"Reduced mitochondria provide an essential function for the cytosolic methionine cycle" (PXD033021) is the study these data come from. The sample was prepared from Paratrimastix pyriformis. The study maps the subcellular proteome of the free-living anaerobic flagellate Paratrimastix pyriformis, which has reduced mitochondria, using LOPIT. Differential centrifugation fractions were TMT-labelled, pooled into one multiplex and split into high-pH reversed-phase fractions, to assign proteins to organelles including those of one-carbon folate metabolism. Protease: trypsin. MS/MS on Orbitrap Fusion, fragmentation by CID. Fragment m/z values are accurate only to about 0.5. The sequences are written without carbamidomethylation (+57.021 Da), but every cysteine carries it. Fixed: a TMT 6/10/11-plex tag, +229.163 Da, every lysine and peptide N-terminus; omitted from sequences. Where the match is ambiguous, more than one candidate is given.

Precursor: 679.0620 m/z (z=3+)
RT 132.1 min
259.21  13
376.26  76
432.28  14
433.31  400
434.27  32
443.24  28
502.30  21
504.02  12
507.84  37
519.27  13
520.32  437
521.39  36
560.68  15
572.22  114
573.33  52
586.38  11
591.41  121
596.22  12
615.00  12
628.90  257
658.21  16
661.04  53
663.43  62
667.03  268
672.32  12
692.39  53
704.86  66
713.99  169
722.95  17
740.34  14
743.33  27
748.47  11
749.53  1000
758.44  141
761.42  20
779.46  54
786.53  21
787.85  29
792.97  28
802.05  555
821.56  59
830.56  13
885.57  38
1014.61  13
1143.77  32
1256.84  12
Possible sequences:
  LATASLVEEISTASGK | almost certain
Modifications: only the fixed ones
Formula: C83[13C]8H157N19[15N]2O30
Calculated mass: 2034.1614 Da
Precursor mass error: +1.3 ppm
Intensity explained: 83%
Protein: T-complex protein 1 subunit delta (PAPYR_8727, A0ABQ8UA52)
Location: 336-351
Species: Paratrimastix pyriformis
Measured neutral mass: 2034.164 Da
Order not fixed by the main ion series: L1-A4, S5-L6
Assigned peaks: 376.26 is y1 | 433.31 is y2 | 434.27 is y2+i | 507.84 is b8^2 | 520.32 is y3 | 521.39 is y3+i | 572.22 is b9^2 | 586.38 is b4 | 591.41 is y4 | 628.90 is b10^2 | 663.43 is b11-18^2 | 692.39 is y5 | 713.99 is b12-18^2 | 749.53 is b13-18^2 | 758.44 is b13^2 | 779.46 is y6 | 786.53 is b6 | 792.97 is b14-18^2 | 802.05 is b14^2 | 821.56 is b15-18^2 | 885.57 is b7 | 1014.61 is b8 | 1143.77 is b9